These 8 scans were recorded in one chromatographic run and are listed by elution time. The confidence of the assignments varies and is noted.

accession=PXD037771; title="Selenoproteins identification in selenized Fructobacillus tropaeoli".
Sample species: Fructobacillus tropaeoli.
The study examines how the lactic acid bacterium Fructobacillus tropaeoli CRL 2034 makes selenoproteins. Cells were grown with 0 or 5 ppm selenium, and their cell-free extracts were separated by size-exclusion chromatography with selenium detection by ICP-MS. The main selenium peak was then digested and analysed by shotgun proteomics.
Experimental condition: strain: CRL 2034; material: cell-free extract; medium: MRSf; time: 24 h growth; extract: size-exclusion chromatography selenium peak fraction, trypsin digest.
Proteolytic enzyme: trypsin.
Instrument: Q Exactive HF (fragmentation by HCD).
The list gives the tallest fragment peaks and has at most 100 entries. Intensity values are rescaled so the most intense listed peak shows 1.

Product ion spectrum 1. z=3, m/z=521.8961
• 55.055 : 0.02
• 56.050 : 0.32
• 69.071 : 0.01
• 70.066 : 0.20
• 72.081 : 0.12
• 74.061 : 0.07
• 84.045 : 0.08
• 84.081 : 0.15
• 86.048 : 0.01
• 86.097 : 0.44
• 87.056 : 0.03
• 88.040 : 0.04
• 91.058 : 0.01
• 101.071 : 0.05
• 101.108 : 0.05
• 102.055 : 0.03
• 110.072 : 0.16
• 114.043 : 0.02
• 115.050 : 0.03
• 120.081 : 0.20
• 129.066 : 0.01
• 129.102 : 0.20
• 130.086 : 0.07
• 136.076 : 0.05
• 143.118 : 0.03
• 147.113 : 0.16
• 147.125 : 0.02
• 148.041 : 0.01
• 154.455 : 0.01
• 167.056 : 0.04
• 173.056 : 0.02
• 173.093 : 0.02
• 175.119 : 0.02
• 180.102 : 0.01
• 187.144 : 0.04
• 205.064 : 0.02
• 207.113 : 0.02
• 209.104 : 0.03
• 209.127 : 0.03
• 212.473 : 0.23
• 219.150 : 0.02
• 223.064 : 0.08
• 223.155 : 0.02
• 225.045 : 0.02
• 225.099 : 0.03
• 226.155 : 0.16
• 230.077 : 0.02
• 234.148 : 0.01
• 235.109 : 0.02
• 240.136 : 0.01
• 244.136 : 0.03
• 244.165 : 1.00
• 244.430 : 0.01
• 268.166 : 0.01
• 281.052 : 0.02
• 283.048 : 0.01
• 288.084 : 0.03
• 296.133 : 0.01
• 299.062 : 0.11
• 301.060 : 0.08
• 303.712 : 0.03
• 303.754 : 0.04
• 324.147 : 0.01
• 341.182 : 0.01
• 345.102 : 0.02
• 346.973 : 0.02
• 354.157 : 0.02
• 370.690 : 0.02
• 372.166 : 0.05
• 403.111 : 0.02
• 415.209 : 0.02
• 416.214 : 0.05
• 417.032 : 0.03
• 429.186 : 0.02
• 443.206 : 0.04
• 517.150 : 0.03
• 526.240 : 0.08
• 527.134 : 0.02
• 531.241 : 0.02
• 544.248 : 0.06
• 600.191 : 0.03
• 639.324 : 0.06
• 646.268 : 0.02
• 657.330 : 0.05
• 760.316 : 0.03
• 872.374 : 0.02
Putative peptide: FSHATIM[Oxidation]GGDN[Deamidated]GDPK
Reliability: high, 99%
Precursor error: -0.4 ppm | Matched intensity: 67% | Cleavages seen: 12 of 14 | Source protein: Uncharacterized protein (FTRO_0310020, A0A3F3H498) | Location: 155-169
Identified fragments:
| m/z | ion |
|---|---|
| 147.113 | y1 |
| 74.061 | y1++ |
| 244.165 | y2 |
| 180.102 | y3++ |
| 416.214 | y4 |
| 531.241 | y5 |
| 646.268 | y6 |
| 760.316 | y8 |
| 235.109 | b2 |
| 372.166 | b3 |
| 443.206 | b4 |
| 544.248 | b5 |
| 657.330 | b6 |
| 129.102 | y1-H2O |
| 130.086 | y1-NH3 |
| 226.155 | y2-H2O |
| 341.182 | y3-H2O |
| 354.157 | b3-H2O |
| 526.240 | b5-H2O |
| 639.324 | b6-H2O |
| 207.113 | a2 |
| 415.209 | a4 |
| 87.056 | int(GG-CO) |
| 115.050 | int(GG) |
| 173.056 | int(GD) |
| 173.093 | int(AT) |
| 205.064 | int(M[Oxidation]G) |
| 209.104 | int(HA) |
| 225.099 | int(SH) |
| 230.077 | int(GGD) |
| 288.084 | int(GDN[Deamidated]) |
| 296.133 | int(SHA) |
| 345.102 | int(GGDN[Deamidated]) |
| 403.111 | int(DN[Deamidated]GD) |
| 70.066 | immonium P |
| 84.081 | immonium K-NH3 |
| 86.097 | immonium L/I |
| 88.040 | immonium D |
| 101.108 | immonium K |
| 110.072 | immonium H |
| 120.081 | immonium F |

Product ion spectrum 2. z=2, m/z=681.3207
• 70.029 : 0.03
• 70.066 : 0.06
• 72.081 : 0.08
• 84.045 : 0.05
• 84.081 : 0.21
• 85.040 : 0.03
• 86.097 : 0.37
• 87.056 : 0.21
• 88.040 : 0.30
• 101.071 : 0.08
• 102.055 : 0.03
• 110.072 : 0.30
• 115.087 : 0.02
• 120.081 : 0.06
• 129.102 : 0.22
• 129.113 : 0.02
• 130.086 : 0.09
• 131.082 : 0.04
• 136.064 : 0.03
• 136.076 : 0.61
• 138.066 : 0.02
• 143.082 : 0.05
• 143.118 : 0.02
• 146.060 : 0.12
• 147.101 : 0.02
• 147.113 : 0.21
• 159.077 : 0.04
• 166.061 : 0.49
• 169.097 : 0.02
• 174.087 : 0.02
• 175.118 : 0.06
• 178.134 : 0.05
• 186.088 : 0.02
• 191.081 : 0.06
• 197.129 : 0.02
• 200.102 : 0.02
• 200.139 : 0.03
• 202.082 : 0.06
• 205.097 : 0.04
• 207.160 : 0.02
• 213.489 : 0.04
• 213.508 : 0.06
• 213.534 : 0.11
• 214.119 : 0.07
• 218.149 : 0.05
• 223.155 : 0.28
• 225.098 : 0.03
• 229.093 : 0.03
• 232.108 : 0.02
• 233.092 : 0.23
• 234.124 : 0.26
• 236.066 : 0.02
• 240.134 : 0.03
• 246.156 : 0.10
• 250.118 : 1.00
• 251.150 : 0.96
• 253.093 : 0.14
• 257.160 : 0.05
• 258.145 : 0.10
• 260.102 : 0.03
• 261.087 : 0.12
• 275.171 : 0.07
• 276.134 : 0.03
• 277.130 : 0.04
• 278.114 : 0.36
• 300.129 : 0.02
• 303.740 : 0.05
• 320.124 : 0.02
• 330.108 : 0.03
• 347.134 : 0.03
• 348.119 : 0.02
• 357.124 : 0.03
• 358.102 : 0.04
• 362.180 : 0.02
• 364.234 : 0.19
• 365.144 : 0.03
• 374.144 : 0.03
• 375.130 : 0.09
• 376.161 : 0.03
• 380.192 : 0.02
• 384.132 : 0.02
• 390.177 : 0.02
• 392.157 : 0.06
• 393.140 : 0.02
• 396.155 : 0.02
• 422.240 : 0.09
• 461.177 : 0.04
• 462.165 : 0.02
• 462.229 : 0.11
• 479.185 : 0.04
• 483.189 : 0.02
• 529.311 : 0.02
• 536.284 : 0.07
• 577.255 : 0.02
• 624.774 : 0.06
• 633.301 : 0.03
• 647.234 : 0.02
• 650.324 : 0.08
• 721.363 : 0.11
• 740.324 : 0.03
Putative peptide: IHIEEYDSEAR
Reliability: high, 99%
Precursor error: +0.7 ppm | Matched intensity: 35% | Cleavages seen: 8 of 10 | Source protein: DNA-directed RNA polymerase subunit beta (rpoB, A0A3F3HHE0) | Location: 788-798
Identified fragments:
| m/z | ion |
|---|---|
| 175.118 | y1 |
| 246.156 | y2 |
| 462.229 | y4 |
| 577.255 | y5 |
| 740.324 | y6 |
| 624.774 | y10++ |
| 251.150 | b2 |
| 364.234 | b3 |
| 223.155 | a2 |
| 362.180 | int(HIE-H2O) |
| 380.192 | int(HIE) |
| 84.045 | immonium E-H2O |
| 86.097 | immonium L/I |
| 88.040 | immonium D |
| 102.055 | immonium E |
| 110.072 | immonium H |
| 129.113 | immonium R |
| 136.076 | immonium Y |

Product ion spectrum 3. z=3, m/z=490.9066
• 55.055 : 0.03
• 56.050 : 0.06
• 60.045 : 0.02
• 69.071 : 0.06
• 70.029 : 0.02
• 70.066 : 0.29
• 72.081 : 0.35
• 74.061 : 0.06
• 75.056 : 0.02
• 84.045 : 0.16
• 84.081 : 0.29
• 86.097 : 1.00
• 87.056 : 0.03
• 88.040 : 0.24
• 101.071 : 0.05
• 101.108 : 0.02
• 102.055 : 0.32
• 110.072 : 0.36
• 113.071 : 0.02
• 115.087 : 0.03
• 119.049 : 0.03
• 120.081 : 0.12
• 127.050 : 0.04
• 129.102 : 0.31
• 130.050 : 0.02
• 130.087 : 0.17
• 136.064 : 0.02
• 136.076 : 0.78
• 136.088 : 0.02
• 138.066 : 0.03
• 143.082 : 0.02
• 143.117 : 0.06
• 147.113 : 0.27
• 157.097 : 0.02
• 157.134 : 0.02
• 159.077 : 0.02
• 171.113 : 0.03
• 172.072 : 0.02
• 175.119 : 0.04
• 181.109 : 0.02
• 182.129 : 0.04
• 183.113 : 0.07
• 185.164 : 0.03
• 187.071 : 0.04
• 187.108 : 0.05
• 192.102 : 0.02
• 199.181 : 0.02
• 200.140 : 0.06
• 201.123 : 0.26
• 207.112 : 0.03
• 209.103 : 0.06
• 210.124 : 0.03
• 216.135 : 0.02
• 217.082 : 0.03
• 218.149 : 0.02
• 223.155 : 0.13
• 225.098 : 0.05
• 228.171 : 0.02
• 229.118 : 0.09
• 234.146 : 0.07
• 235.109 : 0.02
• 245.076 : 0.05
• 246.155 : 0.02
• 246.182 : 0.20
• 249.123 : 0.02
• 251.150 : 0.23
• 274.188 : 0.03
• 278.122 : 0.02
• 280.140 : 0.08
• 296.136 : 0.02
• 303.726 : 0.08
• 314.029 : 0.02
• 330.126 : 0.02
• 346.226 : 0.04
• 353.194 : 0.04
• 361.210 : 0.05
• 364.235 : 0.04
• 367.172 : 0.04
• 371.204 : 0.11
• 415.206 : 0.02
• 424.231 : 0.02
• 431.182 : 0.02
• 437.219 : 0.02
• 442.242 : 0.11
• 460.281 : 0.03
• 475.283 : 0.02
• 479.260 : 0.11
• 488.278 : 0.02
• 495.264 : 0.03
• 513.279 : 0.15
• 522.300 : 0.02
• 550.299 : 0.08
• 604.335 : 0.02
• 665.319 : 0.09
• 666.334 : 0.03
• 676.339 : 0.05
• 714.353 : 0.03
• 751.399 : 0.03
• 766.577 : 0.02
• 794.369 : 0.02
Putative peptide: HLLDADEYAAHSK selected as M+1
Reliability: high, 99%
Matched intensity: 72% | Cleavages seen: 11 of 12 | Source protein: UPF0374/DUF402 family (YgaC) (FTRO_0030300, A0A3F3H9L7) | Location: 123-135
Identified fragments:
| m/z | ion |
|---|---|
| 147.113 | y1 |
| 74.061 | y1++ |
| 234.146 | y2 |
| 371.204 | y3 |
| 442.242 | y4 |
| 513.279 | y5 |
| 676.339 | y6 |
| 251.150 | b2 |
| 364.235 | b3 |
| 479.260 | b4 |
| 550.299 | b5 |
| 665.319 | b6 |
| 794.369 | b7 |
| 129.102 | y1-H2O |
| 130.087 | y1-NH3 |
| 216.135 | y2-H2O |
| 353.194 | y3-H2O |
| 424.231 | y4-H2O |
| 495.264 | y5-H2O |
| 346.226 | b3-H2O |
| 223.155 | a2 |
| 115.087 | int(AA-CO) |
| 143.082 | int(AA) |
| 159.077 | int(DA-CO) |
| 181.109 | int(AH-CO) |
| 187.071 | int(DA) |
| 201.123 | int(LD-CO) |
| 207.112 | int(YA-CO) |
| 209.103 | int(AH) |
| 217.082 | int(DE-CO) |
| 225.098 | int(HS) |
| 229.118 | int(LD) |
| 235.109 | int(YA) |
| 245.076 | int(DE) |
| 278.122 | int(AHS-H2O) |
| 280.140 | int(AAH) |
| 296.136 | int(AHS) |
| 367.172 | int(AAHS) |
| 60.045 | immonium S |
| 84.045 | immonium E-H2O |
| 84.081 | immonium K-NH3 |
| 86.097 | immonium L/I |
| 88.040 | immonium D |
| 101.108 | immonium K |
| 102.055 | immonium E |
| 110.072 | immonium H |
| 136.076 | immonium Y |

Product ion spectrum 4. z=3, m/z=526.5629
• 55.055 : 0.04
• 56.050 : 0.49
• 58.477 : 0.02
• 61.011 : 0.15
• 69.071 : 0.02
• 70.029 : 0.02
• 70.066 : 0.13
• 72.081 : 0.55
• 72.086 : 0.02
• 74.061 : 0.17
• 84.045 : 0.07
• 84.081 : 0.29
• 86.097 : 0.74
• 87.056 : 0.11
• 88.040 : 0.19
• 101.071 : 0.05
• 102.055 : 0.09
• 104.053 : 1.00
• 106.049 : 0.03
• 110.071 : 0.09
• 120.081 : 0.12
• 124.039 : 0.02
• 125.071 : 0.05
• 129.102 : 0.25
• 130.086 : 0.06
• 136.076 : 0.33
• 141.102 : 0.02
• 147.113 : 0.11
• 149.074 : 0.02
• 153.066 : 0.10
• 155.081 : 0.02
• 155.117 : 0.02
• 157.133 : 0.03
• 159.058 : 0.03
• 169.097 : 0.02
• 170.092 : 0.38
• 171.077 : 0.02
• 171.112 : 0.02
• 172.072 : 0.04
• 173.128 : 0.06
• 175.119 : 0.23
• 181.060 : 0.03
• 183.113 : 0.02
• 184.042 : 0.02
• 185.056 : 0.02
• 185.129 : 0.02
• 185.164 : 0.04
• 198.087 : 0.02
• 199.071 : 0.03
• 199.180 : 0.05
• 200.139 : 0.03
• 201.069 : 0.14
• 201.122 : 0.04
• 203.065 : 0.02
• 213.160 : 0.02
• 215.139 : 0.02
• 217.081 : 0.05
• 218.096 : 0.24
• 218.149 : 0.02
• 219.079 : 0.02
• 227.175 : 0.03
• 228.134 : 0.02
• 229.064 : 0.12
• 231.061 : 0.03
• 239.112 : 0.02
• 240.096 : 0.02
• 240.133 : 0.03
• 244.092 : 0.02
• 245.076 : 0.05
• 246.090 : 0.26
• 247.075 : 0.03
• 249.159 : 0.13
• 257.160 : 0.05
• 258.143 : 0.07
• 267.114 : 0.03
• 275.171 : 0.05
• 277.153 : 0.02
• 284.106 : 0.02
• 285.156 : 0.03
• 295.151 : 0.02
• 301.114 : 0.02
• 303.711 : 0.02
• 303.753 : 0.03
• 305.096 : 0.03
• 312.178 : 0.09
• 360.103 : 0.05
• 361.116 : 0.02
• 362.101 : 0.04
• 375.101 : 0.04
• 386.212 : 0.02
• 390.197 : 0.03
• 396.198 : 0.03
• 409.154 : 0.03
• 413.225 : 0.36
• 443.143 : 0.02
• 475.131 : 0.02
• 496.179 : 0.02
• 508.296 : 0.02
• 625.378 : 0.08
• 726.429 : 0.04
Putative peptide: MNMDDEDTVITHR selected as M+1
Reliability: high, 99%
Matched intensity: 56% | Cleavages seen: 6 of 12 | Source protein: Protein translocase subunit SecA (secA, A0ABM9MYS3) | Location: 591-603
Identified fragments:
| m/z | ion |
|---|---|
| 175.119 | y1 |
| 312.178 | y2 |
| 413.225 | y3 |
| 625.378 | y5 |
| 726.429 | y6 |
| 246.090 | b2 |
| 295.151 | y2-NH3 |
| 396.198 | y3-NH3 |
| 508.296 | y4-H2O |
| 229.064 | b2-NH3 |
| 360.103 | b3-NH3 |
| 475.131 | b4-NH3 |
| 218.096 | a2 |
| 173.128 | int(TV-CO) |
| 183.113 | int(TV-H2O) |
| 185.164 | int(VI-CO) |
| 199.071 | int(DT-H2O) |
| 201.122 | int(TV) |
| 203.065 | int(DD-CO) |
| 213.160 | int(VI) |
| 215.139 | int(IT) |
| 217.081 | int(DT) |
| 219.079 | int(MD-CO) |
| 231.061 | int(DD) |
| 239.112 | int(TH) |
| 245.076 | int(DE) |
| 247.075 | int(MD) |
| 361.116 | int(NMD) |
| 362.101 | int(MDD) |
| 72.081 | immonium V |
| 74.061 | immonium T |
| 84.045 | immonium E-H2O |
| 86.097 | immonium L/I |
| 87.056 | immonium N |
| 88.040 | immonium D |
| 102.055 | immonium E |
| 104.053 | immonium M |
| 110.071 | immonium H |

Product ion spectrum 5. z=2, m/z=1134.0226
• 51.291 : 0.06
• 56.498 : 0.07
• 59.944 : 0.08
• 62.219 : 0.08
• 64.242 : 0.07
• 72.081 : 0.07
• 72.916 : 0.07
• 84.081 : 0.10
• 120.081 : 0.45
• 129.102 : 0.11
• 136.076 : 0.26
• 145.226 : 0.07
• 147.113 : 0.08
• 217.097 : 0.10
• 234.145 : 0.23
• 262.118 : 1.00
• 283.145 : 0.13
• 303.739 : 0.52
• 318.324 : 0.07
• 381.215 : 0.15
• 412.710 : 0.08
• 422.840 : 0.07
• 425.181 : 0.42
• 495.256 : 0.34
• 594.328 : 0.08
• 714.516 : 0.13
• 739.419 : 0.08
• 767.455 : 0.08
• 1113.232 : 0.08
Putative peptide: FNYFTADSSAQQNPTVNFSK selected as M+1
Reliability: medium, 80%
Identified fragments:
| m/z | ion |
|---|---|
| 147.113 | y1 |
| 234.145 | y2 |
| 381.215 | y3 |
| 495.256 | y4 |
| 594.328 | y5 |
| 262.118 | b2 |
| 425.181 | b3 |
| 129.102 | y1-H2O |
| 72.081 | immonium V |
| 84.081 | immonium K-NH3 |
| 120.081 | immonium F |
| 136.076 | immonium Y |

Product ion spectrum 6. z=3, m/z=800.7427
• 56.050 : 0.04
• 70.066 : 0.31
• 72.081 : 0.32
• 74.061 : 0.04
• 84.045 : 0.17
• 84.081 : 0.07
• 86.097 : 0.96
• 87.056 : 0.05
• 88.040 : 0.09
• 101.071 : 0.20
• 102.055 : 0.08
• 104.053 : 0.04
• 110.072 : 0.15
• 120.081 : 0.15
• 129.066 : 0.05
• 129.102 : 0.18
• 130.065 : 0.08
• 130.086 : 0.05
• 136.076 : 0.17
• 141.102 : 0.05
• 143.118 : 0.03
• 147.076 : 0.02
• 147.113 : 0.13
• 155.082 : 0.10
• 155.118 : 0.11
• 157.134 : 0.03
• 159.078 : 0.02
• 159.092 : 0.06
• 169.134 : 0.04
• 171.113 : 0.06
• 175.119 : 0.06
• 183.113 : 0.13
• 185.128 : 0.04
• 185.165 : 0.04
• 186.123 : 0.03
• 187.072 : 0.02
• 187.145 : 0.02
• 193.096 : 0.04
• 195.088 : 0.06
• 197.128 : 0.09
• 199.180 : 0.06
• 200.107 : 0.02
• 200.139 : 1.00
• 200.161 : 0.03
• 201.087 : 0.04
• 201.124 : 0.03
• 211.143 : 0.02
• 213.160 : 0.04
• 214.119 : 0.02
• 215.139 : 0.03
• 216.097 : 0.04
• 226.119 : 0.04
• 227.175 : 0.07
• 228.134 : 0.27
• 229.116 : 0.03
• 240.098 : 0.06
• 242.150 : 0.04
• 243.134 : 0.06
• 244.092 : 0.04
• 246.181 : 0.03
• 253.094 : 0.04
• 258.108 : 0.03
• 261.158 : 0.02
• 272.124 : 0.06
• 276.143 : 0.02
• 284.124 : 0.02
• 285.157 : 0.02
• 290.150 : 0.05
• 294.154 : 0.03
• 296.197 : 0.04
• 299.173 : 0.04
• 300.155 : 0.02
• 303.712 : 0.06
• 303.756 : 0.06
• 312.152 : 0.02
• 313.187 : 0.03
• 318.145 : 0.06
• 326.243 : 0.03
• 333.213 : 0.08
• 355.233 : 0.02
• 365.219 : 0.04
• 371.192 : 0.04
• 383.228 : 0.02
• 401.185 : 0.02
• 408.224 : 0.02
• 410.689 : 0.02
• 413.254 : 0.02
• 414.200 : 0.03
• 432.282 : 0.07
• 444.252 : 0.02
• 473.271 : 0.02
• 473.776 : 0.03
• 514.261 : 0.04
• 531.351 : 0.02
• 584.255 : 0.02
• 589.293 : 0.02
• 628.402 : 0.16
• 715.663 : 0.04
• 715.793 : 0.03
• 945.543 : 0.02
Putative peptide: NIGEIM[Oxidation]HSWLEQPGYPVVSVK selected as M+1
Reliability: high, 98%
Matched intensity: 70% | Cleavages seen: 10 of 20
Identified fragments:
| m/z | ion |
|---|---|
| 147.113 | y1 |
| 74.061 | y1++ |
| 246.181 | y2 |
| 333.213 | y3 |
| 432.282 | y4 |
| 531.351 | y5 |
| 628.402 | y6 |
| 945.543 | y9 |
| 473.271 | y9++ |
| 228.134 | b2 |
| 285.157 | b3 |
| 414.200 | b4 |
| 129.102 | y1-H2O |
| 130.086 | y1-NH3 |
| 87.056 | a1 |
| 200.139 | a2 |
| 143.118 | int(IG-CO) |
| 155.082 | int(PG) |
| 159.078 | int(GE-CO) |
| 169.134 | int(PV-CO) |
| 171.113 | int(IG) |
| 187.072 | int(GE) |
| 197.128 | int(PV) |
| 215.139 | int(EI-CO) |
| 226.119 | int(QP) |
| 240.098 | int(EQ-H2O) |
| 243.134 | int(EI) |
| 258.108 | int(EQ) |
| 296.197 | int(PVV) |
| 300.155 | int(IGE) |
| 318.145 | int(PGY) |
| 371.192 | int(LEQ) |
| 383.228 | int(PVVS) |
| 70.066 | immonium P |
| 72.081 | immonium V |
| 84.045 | immonium E-H2O |
| 84.081 | immonium K-NH3 |
| 86.097 | immonium L/I |
| 101.071 | immonium Q |
| 102.055 | immonium E |
| 104.053 | immonium M |
| 110.072 | immonium H |
| 136.076 | immonium Y |
| 159.092 | immonium W |
| 473.776 | y9++ iso1 |

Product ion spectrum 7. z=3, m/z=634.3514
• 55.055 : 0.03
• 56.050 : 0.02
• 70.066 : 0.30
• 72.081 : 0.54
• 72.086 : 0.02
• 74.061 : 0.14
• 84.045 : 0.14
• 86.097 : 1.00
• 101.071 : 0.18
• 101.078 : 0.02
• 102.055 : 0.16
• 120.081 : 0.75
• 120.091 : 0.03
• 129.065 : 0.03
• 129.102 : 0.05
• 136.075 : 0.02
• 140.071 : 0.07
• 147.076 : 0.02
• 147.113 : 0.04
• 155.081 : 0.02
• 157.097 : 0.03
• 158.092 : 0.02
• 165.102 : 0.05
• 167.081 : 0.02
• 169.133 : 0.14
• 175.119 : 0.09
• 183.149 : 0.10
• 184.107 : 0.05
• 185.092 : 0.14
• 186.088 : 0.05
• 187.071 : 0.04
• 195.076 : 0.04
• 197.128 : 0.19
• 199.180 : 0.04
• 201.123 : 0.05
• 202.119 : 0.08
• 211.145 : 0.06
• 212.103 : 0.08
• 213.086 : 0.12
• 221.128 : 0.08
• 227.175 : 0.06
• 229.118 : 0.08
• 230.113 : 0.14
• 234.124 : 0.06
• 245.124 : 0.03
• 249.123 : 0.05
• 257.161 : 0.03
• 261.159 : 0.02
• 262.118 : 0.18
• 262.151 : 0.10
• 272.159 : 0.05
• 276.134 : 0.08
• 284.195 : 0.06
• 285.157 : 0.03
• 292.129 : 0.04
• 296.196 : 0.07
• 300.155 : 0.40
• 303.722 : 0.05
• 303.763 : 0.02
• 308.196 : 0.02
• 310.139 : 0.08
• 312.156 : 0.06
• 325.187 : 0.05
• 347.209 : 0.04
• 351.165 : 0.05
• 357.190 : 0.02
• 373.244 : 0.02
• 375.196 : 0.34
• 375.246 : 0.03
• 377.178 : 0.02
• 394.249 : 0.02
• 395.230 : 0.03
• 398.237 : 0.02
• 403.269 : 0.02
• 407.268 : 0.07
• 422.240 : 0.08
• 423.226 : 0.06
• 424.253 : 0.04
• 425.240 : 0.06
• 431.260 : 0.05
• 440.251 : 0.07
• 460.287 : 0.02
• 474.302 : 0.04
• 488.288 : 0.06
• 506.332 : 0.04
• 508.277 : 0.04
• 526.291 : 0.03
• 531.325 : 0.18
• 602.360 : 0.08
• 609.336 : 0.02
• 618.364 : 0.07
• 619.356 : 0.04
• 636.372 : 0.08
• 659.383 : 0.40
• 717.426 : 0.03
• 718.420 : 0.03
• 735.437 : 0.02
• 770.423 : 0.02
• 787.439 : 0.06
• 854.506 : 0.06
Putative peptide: QTPLPVVETFQGAGVISR selected as M+2
Reliability: high, 99%
Matched intensity: 70% | Cleavages seen: 11 of 17
Identified fragments:
| m/z | ion |
|---|---|
| 175.119 | y1 |
| 262.151 | y2 |
| 474.302 | y4 |
| 531.325 | y5 |
| 602.360 | y6 |
| 659.383 | y7 |
| 787.439 | y8 |
| 230.113 | b2 |
| 440.251 | b4 |
| 636.372 | b6 |
| 735.437 | b7 |
| 158.092 | y1-NH3 |
| 245.124 | y2-NH3 |
| 257.161 | y5-H2O++ |
| 770.423 | y8-NH3 |
| 212.103 | b2-H2O |
| 213.086 | b2-NH3 |
| 310.139 | b3-NH3 |
| 422.240 | b4-H2O |
| 423.226 | b4-NH3 |
| 618.364 | b6-H2O |
| 717.426 | b7-H2O |
| 718.420 | b7-NH3 |
| 101.071 | a1 |
| 202.119 | a2 |
| 129.065 | int(GA) |
| 129.102 | int(GV-CO) |
| 157.097 | int(GV) |
| 169.133 | int(PV-CO) |
| 183.149 | int(PL-CO) |
| 186.088 | int(QG) |
| 197.128 | int(PV) |
| 201.123 | int(IS) |
| 211.145 | int(PL) |
| 221.128 | int(TF-CO) |
| 229.118 | int(VE) |
| 249.123 | int(TF) |
| 276.134 | int(FQ) |
| 285.157 | int(GAGV) |
| 296.196 | int(PVV) |
| 308.196 | int(PLP) |
| 425.240 | int(PVVE) |
| 506.332 | int(PLPVV) |
| 70.066 | immonium P |
| 72.081 | immonium V |
| 74.061 | immonium T |
| 84.045 | immonium E-H2O |
| 86.097 | immonium L/I |
| 102.055 | immonium E |
| 120.081 | immonium F |

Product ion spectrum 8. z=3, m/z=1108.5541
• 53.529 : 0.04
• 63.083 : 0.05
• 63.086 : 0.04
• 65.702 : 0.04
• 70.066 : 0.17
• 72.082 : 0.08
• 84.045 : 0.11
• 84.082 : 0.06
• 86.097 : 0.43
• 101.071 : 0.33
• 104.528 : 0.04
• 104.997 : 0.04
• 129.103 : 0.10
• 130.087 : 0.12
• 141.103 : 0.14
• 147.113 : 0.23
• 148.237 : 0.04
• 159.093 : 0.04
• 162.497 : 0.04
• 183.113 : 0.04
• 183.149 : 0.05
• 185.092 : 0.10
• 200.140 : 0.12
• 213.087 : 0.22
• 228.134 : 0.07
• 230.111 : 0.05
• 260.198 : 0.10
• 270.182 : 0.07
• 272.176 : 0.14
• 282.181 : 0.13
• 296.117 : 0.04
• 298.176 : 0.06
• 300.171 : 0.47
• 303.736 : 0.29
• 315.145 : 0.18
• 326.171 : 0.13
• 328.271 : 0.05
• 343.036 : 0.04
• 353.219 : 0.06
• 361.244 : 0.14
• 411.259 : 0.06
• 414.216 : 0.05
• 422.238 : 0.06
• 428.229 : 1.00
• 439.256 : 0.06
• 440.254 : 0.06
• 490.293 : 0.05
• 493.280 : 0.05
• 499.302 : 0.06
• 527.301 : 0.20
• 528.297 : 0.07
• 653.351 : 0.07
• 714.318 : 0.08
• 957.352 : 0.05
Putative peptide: IWQVPLAASAASAPDLLTTESM[Oxidation]DLGDYETLK selected as M+1
Reliability: fairly high, 90%
Matched intensity: 77% | Cleavages seen: 8 of 30
Identified fragments:
| m/z | ion |
|---|---|
| 147.113 | y1 |
| 260.198 | y2 |
| 361.244 | y3 |
| 490.293 | y4 |
| 653.351 | y5 |
| 300.171 | b2 |
| 428.229 | b3 |
| 527.301 | b4 |
| 129.103 | y1-H2O |
| 130.087 | y1-NH3 |
| 272.176 | a2 |
| 499.302 | a4 |
| 185.092 | int(PD-CO) |
| 200.140 | int(QV-CO) |
| 213.087 | int(PD) |
| 228.134 | int(QV) |
| 282.181 | int(PLA) |
| 315.145 | int(WQ) |
| 326.171 | int(PDL) |
| 353.219 | int(PLAA) |
| 414.216 | int(WQV) |
| 439.256 | int(PDLL) |
| 440.254 | int(PLAAS) |
| 70.066 | immonium P |
| 72.082 | immonium V |
| 84.045 | immonium E-H2O |
| 84.082 | immonium K-NH3 |
| 86.097 | immonium L/I |
| 101.071 | immonium Q |
| 159.093 | immonium W |